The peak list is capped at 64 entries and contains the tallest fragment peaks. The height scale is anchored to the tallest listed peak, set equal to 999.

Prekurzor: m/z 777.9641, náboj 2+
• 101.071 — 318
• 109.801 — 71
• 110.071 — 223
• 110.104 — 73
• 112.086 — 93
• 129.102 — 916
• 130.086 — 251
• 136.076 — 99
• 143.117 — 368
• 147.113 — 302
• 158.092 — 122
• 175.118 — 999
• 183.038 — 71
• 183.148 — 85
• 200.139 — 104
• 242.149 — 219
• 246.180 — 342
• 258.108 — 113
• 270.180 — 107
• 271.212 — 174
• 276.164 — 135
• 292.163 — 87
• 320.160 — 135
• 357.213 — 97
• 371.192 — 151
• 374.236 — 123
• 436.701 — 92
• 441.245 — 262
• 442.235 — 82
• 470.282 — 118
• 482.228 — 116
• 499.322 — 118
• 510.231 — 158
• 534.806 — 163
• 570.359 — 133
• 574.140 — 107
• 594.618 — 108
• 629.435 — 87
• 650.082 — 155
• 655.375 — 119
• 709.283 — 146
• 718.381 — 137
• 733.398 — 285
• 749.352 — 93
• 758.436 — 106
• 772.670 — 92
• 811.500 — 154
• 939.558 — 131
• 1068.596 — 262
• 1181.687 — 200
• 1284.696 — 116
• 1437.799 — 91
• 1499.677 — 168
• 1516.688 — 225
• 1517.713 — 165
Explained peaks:
ion	m/z
y1-H2O	129.102
y2	246.180
immonium Q	101.071
y1	147.113
b9	1068.596
y1-NH3	130.086
b10	1181.687
b9++	534.806
b7	811.500
int IQE	371.192
b8	939.558
y3	374.236
b11++	655.375
b8++	470.282
y3-NH3	357.213
ID: KILTQNIQEIQVK
Assignment confidence: confident
Alternatives: nothing close
Molecular formula: C69H123N19O21
Intensity explained: 37%
Bond coverage: 6 of 12
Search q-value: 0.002
From protein: LINE-1 retrotransposable element ORF1 protein (C6EQK4)
Residues: 162-174
Observed mass: 1553.914 Da
Order taken from the database: K1-I7

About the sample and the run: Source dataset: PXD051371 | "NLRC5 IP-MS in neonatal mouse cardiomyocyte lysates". Source species: Mus musculus. Protease: trypsin. Instrument: Q Exactive HF (fragmentation by HCD).